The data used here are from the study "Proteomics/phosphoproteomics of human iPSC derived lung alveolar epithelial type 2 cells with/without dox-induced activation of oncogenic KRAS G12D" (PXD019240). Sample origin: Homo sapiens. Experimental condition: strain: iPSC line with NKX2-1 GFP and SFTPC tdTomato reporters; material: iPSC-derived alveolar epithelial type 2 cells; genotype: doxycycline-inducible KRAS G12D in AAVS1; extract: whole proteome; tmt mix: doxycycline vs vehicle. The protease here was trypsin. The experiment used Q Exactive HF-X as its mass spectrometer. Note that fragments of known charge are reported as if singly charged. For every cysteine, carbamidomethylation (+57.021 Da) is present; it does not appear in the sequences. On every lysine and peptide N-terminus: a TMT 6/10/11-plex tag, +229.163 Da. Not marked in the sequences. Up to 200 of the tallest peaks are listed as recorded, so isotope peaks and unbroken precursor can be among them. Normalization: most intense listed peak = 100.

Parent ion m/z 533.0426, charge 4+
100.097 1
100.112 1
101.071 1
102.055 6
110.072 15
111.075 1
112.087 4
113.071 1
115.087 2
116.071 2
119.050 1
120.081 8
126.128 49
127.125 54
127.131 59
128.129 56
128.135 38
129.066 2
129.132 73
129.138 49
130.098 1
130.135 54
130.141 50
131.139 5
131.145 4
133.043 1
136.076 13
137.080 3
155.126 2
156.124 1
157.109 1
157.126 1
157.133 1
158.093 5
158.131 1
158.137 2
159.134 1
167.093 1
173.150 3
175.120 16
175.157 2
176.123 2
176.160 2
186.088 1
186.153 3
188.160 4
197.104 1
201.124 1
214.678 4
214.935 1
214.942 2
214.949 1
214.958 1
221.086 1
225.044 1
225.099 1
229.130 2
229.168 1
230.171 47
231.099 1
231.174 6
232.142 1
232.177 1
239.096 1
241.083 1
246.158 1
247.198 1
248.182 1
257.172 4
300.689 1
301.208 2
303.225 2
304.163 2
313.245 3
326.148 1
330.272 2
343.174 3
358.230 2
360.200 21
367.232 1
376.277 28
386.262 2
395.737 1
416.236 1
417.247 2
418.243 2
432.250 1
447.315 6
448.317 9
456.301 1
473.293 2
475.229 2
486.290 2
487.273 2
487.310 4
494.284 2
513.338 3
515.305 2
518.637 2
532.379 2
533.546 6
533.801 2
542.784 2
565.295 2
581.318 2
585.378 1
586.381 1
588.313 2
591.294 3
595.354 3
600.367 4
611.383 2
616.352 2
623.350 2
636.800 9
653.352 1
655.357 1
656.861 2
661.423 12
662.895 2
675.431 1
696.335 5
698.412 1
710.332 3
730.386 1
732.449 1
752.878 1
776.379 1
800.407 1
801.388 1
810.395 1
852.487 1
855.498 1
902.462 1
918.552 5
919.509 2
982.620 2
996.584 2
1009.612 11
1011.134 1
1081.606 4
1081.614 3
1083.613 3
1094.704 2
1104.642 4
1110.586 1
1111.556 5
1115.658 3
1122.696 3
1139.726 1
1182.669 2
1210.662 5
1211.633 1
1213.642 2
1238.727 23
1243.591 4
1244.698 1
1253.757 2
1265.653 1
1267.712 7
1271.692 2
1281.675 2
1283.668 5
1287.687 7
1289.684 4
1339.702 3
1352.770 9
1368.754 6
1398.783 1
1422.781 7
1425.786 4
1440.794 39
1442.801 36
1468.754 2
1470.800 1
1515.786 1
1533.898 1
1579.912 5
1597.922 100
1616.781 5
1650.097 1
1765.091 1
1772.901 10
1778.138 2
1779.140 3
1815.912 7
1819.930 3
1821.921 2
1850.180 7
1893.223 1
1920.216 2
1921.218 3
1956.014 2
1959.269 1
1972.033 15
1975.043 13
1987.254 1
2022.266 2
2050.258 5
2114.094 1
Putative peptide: AMKEYEEEERK - 90%
Calculated monoisotopic mass: 2128.1443 Da; Intensity explained: 49%; Backbone bonds with an ion: 8 of 10; Observed mass: 2128.141 Da; Order not shown by the fragments: K3-E4, E9-R10
Fragment ions:
102.055  immonium E
112.087  immonium R-NH3
126.128  tag reporter
127.125  tag reporter
127.131  tag reporter
128.129  tag reporter
128.135  tag reporter
129.132  tag reporter
129.138  tag reporter
130.135  tag reporter
130.141  tag reporter
131.139  tag reporter
131.145  tag reporter
136.076  immonium Y
137.080  immonium Y+i
230.171  cleaved tag
231.174  cleaved tag+i
232.177  cleaved tag+2i
301.208  b1
376.277  y1
395.737  y4^2
432.250  b2
661.423  y3
918.552  b4
919.509  y5
1081.614  b5
1182.669  a6
1210.662  b6
1339.702  b7
1468.754  b8